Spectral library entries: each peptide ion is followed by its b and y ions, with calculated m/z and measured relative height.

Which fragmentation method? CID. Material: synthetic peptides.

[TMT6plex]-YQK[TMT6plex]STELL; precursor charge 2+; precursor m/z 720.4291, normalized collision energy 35
> 393.234  4% <b(1)>
> 483.295  4% <b(4)++>
> 521.292  3% <b(2)>
> 533.818  10% <b(5)++>
> 598.340  100% <b(6)++>
> 654.882  60% <b(7)++>
> 878.550  1% <b(3)>
> 919.566  4% <y(6)>
> 1047.625  5% <y(7)>

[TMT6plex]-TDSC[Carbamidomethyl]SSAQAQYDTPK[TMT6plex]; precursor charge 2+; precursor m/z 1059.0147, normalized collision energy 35
> 331.218  2% <b(1)>
> 376.276  24% <y(1)>
> 446.245  16% <b(2)>
> 473.328  31% <y(2)>
> 533.277  3% <b(3)>
> 574.376  45% <y(3)>
> 689.403  9% <y(4)>
> 693.307  3% <b(4)>
> 780.340  4% <b(5)>
> 852.466  10% <y(5)>
> 867.372  7% <b(6)>
> 938.409  10% <b(7)>
> 980.525  11% <y(6)>
> 1051.562  6% <y(7)>
> 1066.467  11% <b(8)>
> 1137.504  18% <b(9)>
> 1179.621  5% <y(8)>
> 1250.658  6% <y(9)>
> 1265.563  19% <b(10)>
> 1337.690  6% <y(10)>
> 1424.722  6% <y(11)>
> 1428.626  10% <b(11)>
> 1543.653  100% <b(12)>
> 1584.753  2% <y(12)>
> 1644.701  19% <b(13)>
> 1671.785  19% <y(13)>
> 1741.754  1% <b(14)>
> 1786.812  2% <y(14)>

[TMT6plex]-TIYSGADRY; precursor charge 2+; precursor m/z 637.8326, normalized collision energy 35
> 331.218  17% <b(1)>
> 338.182  60% <y(2)>
> 416.185  4% <y(7)++>
> 444.302  18% <b(2)>
> 453.209  1% <y(3)>
> 524.246  1% <y(4)>
> 547.296  49% <b(8)++>
> 581.268  6% <y(5)>
> 607.365  25% <b(3)>
> 668.300  14% <y(6)>
> 694.397  16% <b(4)>
> 751.419  11% <b(5)>
> 822.456  20% <b(6)>
> 831.363  26% <y(7)>
> 937.483  100% <b(7)>
> 944.447  24% <y(8)>

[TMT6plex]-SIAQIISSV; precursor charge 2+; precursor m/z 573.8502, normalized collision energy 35
> 205.118  13% <y(2)>
> 292.150  35% <y(3)>
> 405.234  16% <y(4)>
> 501.323  6% <b(3)>
> 518.318  6% <y(5)>
> 629.382  16% <b(4)>
> 742.466  48% <b(5)>
> 855.550  100% <b(6)>
> 942.582  29% <b(7)>

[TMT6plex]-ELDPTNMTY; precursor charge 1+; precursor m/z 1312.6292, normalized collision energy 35
> 472.297  6% <b(2)>
> 587.324  100% <b(3)>
> 726.313  6% <y(6)>
> 785.424  5% <b(5)>
> 841.340  1% <y(7)>
> 899.467  19% <b(6)>
> 954.424  2% <y(8)>
> 1030.508  29% <b(7)>
> 1131.555  32% <b(8)>

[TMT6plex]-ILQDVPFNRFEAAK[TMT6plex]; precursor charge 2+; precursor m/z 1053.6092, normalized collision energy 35
> 343.254  9% <b(1)>
> 376.276  8% <y(1)>
> 447.313  5% <y(2)>
> 456.338  10% <b(2)>
> 518.350  14% <y(3)>
> 584.397  9% <b(3)>
> 606.340  2% <y(8)++>
> 647.393  4% <y(4)>
> 654.867  12% <y(9)++>
> 699.424  100% <b(4)>
> 704.401  83% <y(10)++>
> 730.417  2% <b(10)++>
> 761.914  3% <y(11)++>
> 794.461  12% <y(5)>
> 794.938  5% <b(11)++>
> 798.492  26% <b(5)>
> 825.944  2% <y(12)++>
> 830.456  5% <b(12)++>
> 865.975  6% <b(13)++>
> 882.486  9% <y(13)++>
> 950.562  5% <y(6)>
> 1064.605  3% <y(7)>
> 1156.656  2% <b(8)>
> 1211.673  3% <y(8)>
> 1308.726  51% <y(9)>
> 1312.757  4% <b(9)>
> 1407.795  59% <y(10)>
> 1459.826  2% <b(10)>
> 1522.822  9% <y(11)>
> 1588.869  10% <b(11)>
> 1650.880  4% <y(12)>
> 1659.906  3% <b(12)>
> 1730.943  6% <b(13)>
> 1763.964  9% <y(13)>

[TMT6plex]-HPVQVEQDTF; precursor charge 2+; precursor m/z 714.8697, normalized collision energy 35
> 267.134  1% <y(2)>
> 367.229  13% <b(1)>
> 382.161  2% <y(3)>
> 395.742  5% <b(5)++>
> 460.264  10% <b(6)++>
> 510.219  4% <y(4)>
> 524.293  12% <b(7)++>
> 563.350  15% <b(3)>
> 581.806  37% <b(8)++>
> 632.330  100% <b(9)++>
> 639.262  3% <y(5)>
> 691.409  14% <b(4)>
> 738.330  2% <y(6)>
> 790.477  24% <b(5)>
> 866.389  4% <y(7)>
> 919.520  18% <b(6)>
> 1047.578  6% <b(7)>
> 1062.510  6% <y(9)>
> 1162.605  3% <b(8)>

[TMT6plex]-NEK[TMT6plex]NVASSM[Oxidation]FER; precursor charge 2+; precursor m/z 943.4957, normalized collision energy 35
> 344.213  12% <b(1)>
> 451.230  16% <y(3)>
> 473.256  40% <b(2)>
> 557.835  4% <b(6)++>
> 598.265  8% <y(4)>
> 601.351  12% <b(7)++>
> 685.297  24% <y(5)>
> 707.372  76% <y(10)++>
> 718.384  12% <b(9)++>
> 772.329  40% <y(6)>
> 791.919  16% <b(10)++>
> 830.514  40% <b(3)>
> 843.367  56% <y(7)>
> 856.440  48% <b(11)++>
> 944.557  4% <b(4)>
> 1043.625  56% <b(5)>
> 1056.478  24% <y(9)>
> 1114.662  52% <b(6)>
> 1201.694  24% <b(7)>
> 1288.726  8% <b(8)>
> 1413.736  40% <y(10)>
> 1435.762  12% <b(9)>
> 1542.778  12% <y(11)>
> 1582.830  8% <b(10)>
> 1711.873  100% <b(11)>